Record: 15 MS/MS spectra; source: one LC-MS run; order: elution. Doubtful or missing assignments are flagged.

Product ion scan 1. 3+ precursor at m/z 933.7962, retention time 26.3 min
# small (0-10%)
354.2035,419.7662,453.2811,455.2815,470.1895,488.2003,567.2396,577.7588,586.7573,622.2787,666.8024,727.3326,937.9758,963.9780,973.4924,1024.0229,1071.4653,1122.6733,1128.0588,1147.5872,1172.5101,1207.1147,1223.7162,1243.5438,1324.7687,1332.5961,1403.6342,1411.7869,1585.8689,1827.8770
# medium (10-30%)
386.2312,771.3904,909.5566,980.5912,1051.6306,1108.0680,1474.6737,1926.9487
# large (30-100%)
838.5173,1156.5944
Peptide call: AAEDTPPATASSDSSSTTAAAAPAK[Carbamidomethyl]VPAAK
Match confidence: about even
Next best: AAEDTPPATASSDSSSTTAAAAPAKVPAAK[Carbamidomethyl], less likely
Too few site-determining ions to place the modification firmly.
Fragment assignments (top candidate):
m/z 419.7662: y8++
m/z 453.2811: int(PAK[Carbamidomethyl]V)
m/z 455.2815: y9++
m/z 470.1895: b5-H2O
m/z 488.2003: b5
m/z 567.2396: b6-H2O
m/z 838.5173: y8
m/z 909.5566: y9
m/z 937.9758: y20++
m/z 973.4924: y21++
m/z 980.5912: y10
m/z 1024.0229: y22++
m/z 1051.6306: y11
m/z 1108.0680: y24++
m/z 1122.6733: y12
m/z 1147.5872: y25-H2O++
m/z 1156.5944: y25++
m/z 1207.1147: y26++
m/z 1223.7162: y13
m/z 1324.7687: y14
m/z 1411.7869: y15
m/z 1585.8689: y17

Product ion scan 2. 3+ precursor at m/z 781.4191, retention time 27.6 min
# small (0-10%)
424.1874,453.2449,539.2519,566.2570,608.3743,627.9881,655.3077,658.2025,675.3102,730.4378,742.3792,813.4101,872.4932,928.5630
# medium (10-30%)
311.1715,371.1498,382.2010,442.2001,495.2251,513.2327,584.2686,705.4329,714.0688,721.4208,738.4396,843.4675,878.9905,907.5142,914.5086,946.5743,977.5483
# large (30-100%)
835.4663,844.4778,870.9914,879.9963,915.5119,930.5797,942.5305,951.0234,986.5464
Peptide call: DSPAAAAAPDGATATKP[Oxidation]KPPPIGPK
Match confidence: less likely
Next best: DSPAAAAAPDGATATKPKP[Oxidation]PPIGPK, less likely
Too few site-determining ions to place the modification firmly.
Fragment assignments (top candidate):
m/z 311.1715: int(PAAA)
m/z 424.1874: b5-H2O
m/z 442.2001: b5
m/z 453.2449: int(PAAAAA)
m/z 495.2251: b6-H2O
m/z 513.2327: b6
m/z 566.2570: b7-H2O
m/z 584.2686: b7
m/z 608.3743: y6
m/z 655.3077: b8
m/z 705.4329: y7
m/z 714.0688: y23+++
m/z 738.4396: y15++
m/z 835.4663: y17-H2O++
m/z 844.4778: y17++
m/z 870.9914: y18-H2O++
m/z 879.9963: y18++
m/z 915.5119: y19++
m/z 942.5305: y20-NH3++
m/z 946.5743: y9
m/z 951.0234: y20++
m/z 977.5483: y21-H2O++
m/z 986.5464: y21++

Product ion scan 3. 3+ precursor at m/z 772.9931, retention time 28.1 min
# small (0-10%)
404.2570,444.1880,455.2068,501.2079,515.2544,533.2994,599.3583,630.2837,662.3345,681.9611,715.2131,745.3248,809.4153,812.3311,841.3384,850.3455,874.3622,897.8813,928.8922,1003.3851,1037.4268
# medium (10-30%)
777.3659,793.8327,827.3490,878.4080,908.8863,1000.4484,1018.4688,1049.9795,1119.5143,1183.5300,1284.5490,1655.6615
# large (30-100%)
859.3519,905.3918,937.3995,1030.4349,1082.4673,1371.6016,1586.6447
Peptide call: unassigned

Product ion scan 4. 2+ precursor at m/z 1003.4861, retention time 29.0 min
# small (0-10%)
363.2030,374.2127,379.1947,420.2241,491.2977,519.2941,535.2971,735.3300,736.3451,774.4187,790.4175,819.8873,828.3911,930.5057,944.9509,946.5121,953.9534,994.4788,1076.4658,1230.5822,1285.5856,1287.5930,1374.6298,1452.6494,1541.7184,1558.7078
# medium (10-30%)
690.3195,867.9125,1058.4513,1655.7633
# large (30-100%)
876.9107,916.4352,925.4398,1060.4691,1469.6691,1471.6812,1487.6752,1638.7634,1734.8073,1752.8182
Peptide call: VGPPPAP[Oxidation]SGGLPGTDNSDQAR
Match confidence: more likely than not
Fragment assignments:
m/z 363.2030: int(PPPA)
m/z 374.2127: y3
m/z 491.2977: a6
m/z 519.2941: b6
m/z 690.3195: y6
m/z 735.3300: y15-H2O++
m/z 828.3911: y17++
m/z 867.9125: y18-H2O++
m/z 876.9107: y18++
m/z 916.4352: y19-H2O++
m/z 925.4398: y19++
m/z 944.9509: y20-H2O++
m/z 946.5121: b11
m/z 953.9534: y20++
m/z 994.4788: p-H2O++
m/z 1060.4691: y10
m/z 1230.5822: y12
m/z 1287.5930: y13
m/z 1374.6298: y14
m/z 1469.6691: y15-H2O
m/z 1487.6752: y15
m/z 1558.7078: y16
m/z 1655.7633: y17
m/z 1734.8073: y18-H2O
m/z 1752.8182: y18

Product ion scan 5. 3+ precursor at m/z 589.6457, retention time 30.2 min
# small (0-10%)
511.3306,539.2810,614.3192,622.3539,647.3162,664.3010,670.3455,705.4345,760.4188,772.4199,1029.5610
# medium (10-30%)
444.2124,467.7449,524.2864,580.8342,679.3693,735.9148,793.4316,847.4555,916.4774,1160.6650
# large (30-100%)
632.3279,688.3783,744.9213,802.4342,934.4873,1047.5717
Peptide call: YDLNTIISSKP[Oxidation]KDEK
Match confidence: more likely than not
Fragment assignments:
m/z 444.2124: int(DLNT)
m/z 467.7449: y8++
m/z 524.2864: y9++
m/z 580.8342: y10++
m/z 614.3192: y5-H2O
m/z 622.3539: y11-H2O++
m/z 632.3279: y5
m/z 679.3693: y12-H2O++
m/z 688.3783: y12++
m/z 735.9148: y13-H2O++
m/z 744.9213: y13++
m/z 760.4188: y6
m/z 793.4316: y14-H2O++
m/z 802.4342: y14++
m/z 847.4555: y7
m/z 916.4774: y8-H2O
m/z 934.4873: y8
m/z 1029.5610: y9-H2O
m/z 1047.5717: y9
m/z 1160.6650: y10

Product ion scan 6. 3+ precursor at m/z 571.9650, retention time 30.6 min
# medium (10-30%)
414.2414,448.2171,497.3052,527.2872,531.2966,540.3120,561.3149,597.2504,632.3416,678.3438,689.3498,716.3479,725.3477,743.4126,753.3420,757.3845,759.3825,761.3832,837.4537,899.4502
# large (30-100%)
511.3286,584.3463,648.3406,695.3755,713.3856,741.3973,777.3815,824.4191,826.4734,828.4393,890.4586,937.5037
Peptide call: VKPS[Formyl]SPAELESLM[Oxidation]GPK
Match confidence: less likely
Next best: VKPSS[Formyl]PAELESLM[Oxidation]GPK, less likely; [Formyl]-VKPSSPAELESLM[Oxidation]GPK, less likely
Too few site-determining ions to place the modification firmly.
Fragment assignments (top candidate):
m/z 448.2171: y4
m/z 527.2872: b5
m/z 561.3149: y5
m/z 584.3463: y6-CH4SO
m/z 597.2504: int(PS[Formyl]SPAE)
m/z 648.3406: y6
m/z 678.3438: b7-NH3
m/z 695.3755: b7
m/z 713.3856: y7-CH4SO
m/z 759.3825: y7-H2O
m/z 777.3815: y7
m/z 824.4191: b8
m/z 826.4734: y8-CH4SO
m/z 890.4586: y8
m/z 937.5037: b9

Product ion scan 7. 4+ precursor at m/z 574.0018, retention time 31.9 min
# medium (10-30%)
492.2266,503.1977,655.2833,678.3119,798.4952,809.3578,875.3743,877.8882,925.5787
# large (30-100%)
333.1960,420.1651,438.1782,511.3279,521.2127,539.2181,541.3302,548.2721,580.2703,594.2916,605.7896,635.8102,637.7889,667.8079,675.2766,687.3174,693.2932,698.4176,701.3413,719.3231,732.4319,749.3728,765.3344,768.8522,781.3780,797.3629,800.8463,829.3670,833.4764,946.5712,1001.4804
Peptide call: EHGNTPGYYDGRYW[Oxidation]TM[Oxidation]WK
Match confidence: less likely
Fragment assignments:
m/z 333.1960: y2
m/z 420.1651: b4-H2O
m/z 438.1782: b4
m/z 521.2127: b5-H2O
m/z 539.2181: b5
m/z 548.2721: y8-CH4SO++
m/z 580.2703: y8++
m/z 605.7896: y9-CH4SO++
m/z 637.7889: y9++
m/z 675.2766: b7-H2O
m/z 687.3174: y10-CH4SO++
m/z 693.2932: b7
m/z 719.3231: y10++
m/z 765.3344: y5-H2O
m/z 768.8522: y11-CH4SO++
m/z 797.3629: y12-CH4SO++
m/z 800.8463: y11++
m/z 829.3670: y12++
m/z 877.8882: y13++

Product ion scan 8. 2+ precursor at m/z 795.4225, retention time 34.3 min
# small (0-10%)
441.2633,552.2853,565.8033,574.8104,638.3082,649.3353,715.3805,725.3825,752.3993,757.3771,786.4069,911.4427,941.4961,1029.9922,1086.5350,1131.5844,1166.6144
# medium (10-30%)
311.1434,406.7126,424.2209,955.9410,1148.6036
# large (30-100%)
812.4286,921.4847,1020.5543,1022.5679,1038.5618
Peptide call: unassigned

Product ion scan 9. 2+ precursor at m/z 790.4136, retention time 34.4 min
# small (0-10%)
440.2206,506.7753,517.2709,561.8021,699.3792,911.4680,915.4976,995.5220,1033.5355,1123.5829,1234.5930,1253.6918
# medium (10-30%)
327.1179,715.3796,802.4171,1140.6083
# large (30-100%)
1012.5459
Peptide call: GPVWQVAWAHPKFG
Match confidence: about even
Next best: QGFQHLRDIFYR, less likely
More than one peptide fits the precursor and some of the fragments.
Fragment assignments (top candidate):
m/z 506.7753: y9++
m/z 995.5220: b9
m/z 1012.5459: y9
m/z 1123.5829: y10-NH3
m/z 1140.6083: y10

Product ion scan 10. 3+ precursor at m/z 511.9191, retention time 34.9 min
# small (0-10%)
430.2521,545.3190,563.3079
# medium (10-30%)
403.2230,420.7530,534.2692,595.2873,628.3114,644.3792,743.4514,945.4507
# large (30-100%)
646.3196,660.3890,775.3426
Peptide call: TDKPFGIN[Ammonia-loss]GSMDLR
Match confidence: less likely
Fragment assignments:
m/z 403.2230: y3
m/z 534.2692: y4
m/z 595.2873: y11++
m/z 628.3114: b6-H2O
m/z 646.3196: b6
m/z 775.3426: y7
m/z 945.4507: y9

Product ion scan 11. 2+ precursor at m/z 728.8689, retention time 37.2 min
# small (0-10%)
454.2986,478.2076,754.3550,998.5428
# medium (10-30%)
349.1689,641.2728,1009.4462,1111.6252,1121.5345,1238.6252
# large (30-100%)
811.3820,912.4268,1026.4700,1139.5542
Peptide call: FAVLNTGIYE[Methyl]C[Carbamidomethyl]R
Match confidence: more likely than not
Next best: FAVLNTGIYEC[Carbamidomethyl]R[Methyl], less likely
Too few site-determining ions to place the modification firmly.
Fragment assignments (top candidate):
m/z 478.2076: y3
m/z 641.2728: y4
m/z 754.3550: y5
m/z 811.3820: y6
m/z 912.4268: y7
m/z 1009.4462: y8-NH3
m/z 1026.4700: y8
m/z 1121.5345: y9-H2O
m/z 1139.5542: y9
m/z 1238.6252: y10

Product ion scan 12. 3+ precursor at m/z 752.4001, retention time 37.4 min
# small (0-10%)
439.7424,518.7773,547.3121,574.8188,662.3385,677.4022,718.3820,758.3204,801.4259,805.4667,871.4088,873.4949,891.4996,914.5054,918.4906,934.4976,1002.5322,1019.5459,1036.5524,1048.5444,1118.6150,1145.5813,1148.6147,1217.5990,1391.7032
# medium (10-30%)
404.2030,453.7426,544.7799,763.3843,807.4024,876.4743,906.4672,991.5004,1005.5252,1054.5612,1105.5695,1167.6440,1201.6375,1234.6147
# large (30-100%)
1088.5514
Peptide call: KK[Carbamidomethyl]FETLSYLPDLTDSELAK
Match confidence: less likely
Next best: K[Carbamidomethyl]KFETLSYLPDLTDSELAK, less likely; [Carbamidomethyl]-KKFETLSYLPDLTDSELAK, less likely
Too few site-determining ions to place the modification firmly.
Fragment assignments (top candidate):
m/z 518.7773: b8-H2O++
m/z 544.7799: y10++
m/z 547.3121: y5
m/z 662.3385: y6
m/z 763.3843: y7
m/z 873.4949: b7-H2O
m/z 876.4743: y8
m/z 891.4996: b7
m/z 991.5004: y9
m/z 1036.5524: b8-H2O
m/z 1054.5612: b8
m/z 1088.5514: y10
m/z 1167.6440: b9
m/z 1201.6375: y11

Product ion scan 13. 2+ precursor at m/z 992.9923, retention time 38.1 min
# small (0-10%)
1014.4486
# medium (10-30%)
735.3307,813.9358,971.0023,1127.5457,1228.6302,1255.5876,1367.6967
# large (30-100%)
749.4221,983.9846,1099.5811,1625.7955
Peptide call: [Formyl]-NSEELREGAIQQLENAR
Match confidence: about even
Next best: NS[Formyl]EELREGAIQQLENAR, about even
Too few site-determining ions to place the modification firmly.
Fragment assignments (top candidate):
m/z 749.4221: y13++
m/z 813.9358: y14++
m/z 983.9846: p-H2O++
m/z 1014.4486: b9
m/z 1099.5811: y10
m/z 1127.5457: b10
m/z 1228.6302: y11
m/z 1255.5876: b11
m/z 1367.6967: y12-NH3
m/z 1625.7955: b14

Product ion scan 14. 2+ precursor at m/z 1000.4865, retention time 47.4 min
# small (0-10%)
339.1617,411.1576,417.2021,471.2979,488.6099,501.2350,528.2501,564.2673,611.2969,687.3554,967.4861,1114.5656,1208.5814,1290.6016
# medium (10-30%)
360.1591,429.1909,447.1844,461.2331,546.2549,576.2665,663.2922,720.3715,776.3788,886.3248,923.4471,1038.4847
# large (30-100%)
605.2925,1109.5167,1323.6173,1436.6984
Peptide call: EFTSVIDVADFLSN[Deamidated]GQEK
Match confidence: almost certain
Explained intensity: 72%
Order not shown by the fragments: E1-V5, G15-K18
Fragment assignments:
m/z 360.1591: b3-H2O
m/z 447.1844: b4-H2O
m/z 461.2331: y4
m/z 546.2549: b5-H2O
m/z 564.2673: b5
m/z 576.2665: y5
m/z 663.2922: y6
m/z 776.3788: y7
m/z 923.4471: y8
m/z 1038.4847: y9
m/z 1109.5167: y10
m/z 1208.5814: y11
m/z 1323.6173: y12
m/z 1436.6984: y13

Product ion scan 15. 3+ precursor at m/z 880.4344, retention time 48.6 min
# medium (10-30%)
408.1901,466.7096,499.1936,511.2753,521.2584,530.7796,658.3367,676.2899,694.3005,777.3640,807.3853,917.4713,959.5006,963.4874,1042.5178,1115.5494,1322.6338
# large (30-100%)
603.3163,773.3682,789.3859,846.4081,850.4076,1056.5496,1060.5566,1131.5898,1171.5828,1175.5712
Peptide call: LTGTDVGYPGGLWFDPLGW[Trp->Kynurenin]GSGSPAK
Match confidence: less likely
Fragment assignments:
m/z 530.7796: y11++
m/z 603.3163: y7
m/z 658.3367: int(PGGLWF)
m/z 789.3859: b8-H2O
m/z 807.3853: b8
m/z 850.4076: y9
m/z 963.4874: y10
m/z 1042.5178: y11-H2O
m/z 1060.5566: y11
m/z 1131.5898: b12
m/z 1175.5712: y12
m/z 1322.6338: y13

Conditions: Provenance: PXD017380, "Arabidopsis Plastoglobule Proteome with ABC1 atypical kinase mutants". The specimen is from Arabidopsis thaliana. Conditions of this sample: strain: Col-0; time: 2.5 weeks growth; medium: soil, 16 hour photoperiod. The digestion used trypsin. Instrument of acquisition: Q Exactive.